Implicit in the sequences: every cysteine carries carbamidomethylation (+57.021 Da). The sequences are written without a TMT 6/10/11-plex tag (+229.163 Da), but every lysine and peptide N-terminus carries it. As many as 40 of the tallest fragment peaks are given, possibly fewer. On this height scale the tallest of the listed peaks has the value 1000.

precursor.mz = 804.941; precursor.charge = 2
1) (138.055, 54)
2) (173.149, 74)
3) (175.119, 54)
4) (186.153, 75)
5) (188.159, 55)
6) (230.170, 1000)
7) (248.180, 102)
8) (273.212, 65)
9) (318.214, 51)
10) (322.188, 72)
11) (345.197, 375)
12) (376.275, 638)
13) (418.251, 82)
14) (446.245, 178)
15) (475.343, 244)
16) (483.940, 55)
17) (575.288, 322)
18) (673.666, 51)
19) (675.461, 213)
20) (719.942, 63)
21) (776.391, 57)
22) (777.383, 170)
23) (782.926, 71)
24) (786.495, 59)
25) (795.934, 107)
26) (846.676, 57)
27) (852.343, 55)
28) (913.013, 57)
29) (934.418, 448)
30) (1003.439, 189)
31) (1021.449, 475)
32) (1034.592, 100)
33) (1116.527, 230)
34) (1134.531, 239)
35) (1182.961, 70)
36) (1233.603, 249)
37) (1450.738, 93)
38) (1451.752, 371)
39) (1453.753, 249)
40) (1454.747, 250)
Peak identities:
| m/z | ion |
|---|---|
| 230.170 | tag ion |
| 345.197 | b1 |
| 376.275 | y1 |
| 418.251 | a2 |
| 446.245 | b2 |
| 475.343 | y2 |
| 575.288 | b3 |
| 675.461 | y4 |
| 786.495 | y5-H2O |
| 795.934 | precursor-H2O^2+ |
| 934.418 | b6 |
| 1003.439 | b7-H2O |
| 1021.449 | b7 |
| 1034.592 | y7 |
| 1116.527 | b8-H2O |
| 1134.531 | b8 |
| 1233.603 | b9 |
Possible identities:
1. N[Deamidated]TETEESLVK, 99%
Mods: deamidation on N1 | Molecular formula: C63[13C]8H119N13[15N]2O26 | Calculated mass: 1607.8660 Da | Matched intensity: 69% | Backbone bonds with an ion: 7 of 9 | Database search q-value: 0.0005 | Organism: Homo sapiens | Neutral mass: 1607.867 Da | Residues whose order the peaks leave open: T4-E6

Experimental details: Material from Homo sapiens was analysed. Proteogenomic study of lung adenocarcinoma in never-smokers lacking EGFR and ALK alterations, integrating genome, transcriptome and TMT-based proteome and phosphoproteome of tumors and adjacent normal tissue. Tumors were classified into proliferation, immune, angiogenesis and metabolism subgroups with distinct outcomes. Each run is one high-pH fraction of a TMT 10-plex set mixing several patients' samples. Experimental condition: material: lung tissue; clinical group: never-smoker lung adenocarcinoma without EGFR or ALK alteration; extract: tryptic peptides, high-pH reversed-phase fraction, global proteome; fraction: 7. enzyme=trypsin. The measurements used Q Exactive as the mass spectrometer and HCD for fragmentation.